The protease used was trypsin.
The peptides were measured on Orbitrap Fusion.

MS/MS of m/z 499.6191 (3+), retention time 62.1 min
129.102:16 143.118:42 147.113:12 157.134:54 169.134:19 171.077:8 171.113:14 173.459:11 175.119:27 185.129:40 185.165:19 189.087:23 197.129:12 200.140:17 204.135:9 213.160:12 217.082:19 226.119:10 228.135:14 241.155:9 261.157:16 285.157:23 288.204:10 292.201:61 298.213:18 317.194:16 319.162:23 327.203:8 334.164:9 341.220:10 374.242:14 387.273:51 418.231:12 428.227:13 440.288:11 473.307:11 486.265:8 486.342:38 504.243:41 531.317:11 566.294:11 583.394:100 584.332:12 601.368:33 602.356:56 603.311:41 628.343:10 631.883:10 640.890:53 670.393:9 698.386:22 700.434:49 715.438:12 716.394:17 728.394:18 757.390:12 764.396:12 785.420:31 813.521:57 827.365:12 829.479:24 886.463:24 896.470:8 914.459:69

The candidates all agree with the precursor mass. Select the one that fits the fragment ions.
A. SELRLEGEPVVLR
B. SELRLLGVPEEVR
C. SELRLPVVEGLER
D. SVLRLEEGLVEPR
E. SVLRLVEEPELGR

A

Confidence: firm, 99%
Ions assigned:
- y1, 175.119
- y2, 288.204
- y3, 387.273
- y4, 486.342
- y5, 583.394
- y5²⁺, 292.201
- y11²⁺, 640.890
- b2, 217.082
- b4, 486.265
- b6, 728.394
- b7, 785.420
- b8, 914.459
- y11-H2O²⁺, 631.883
- a2, 189.087
- a8, 886.463